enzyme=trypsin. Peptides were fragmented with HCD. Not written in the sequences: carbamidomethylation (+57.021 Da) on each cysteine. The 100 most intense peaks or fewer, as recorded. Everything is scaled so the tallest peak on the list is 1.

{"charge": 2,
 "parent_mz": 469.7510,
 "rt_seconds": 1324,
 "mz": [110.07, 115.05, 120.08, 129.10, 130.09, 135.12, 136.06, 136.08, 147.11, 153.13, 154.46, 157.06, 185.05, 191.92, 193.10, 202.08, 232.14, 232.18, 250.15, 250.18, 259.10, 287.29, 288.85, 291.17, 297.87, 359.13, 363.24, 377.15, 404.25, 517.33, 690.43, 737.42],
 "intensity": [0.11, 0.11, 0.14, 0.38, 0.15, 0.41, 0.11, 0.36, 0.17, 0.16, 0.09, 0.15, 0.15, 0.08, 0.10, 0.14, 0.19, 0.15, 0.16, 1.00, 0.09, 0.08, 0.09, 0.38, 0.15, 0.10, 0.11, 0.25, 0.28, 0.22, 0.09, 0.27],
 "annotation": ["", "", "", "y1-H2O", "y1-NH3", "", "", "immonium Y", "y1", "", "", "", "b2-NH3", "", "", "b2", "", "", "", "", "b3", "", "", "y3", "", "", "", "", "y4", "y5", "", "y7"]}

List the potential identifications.
SNGYLIGSK, very strong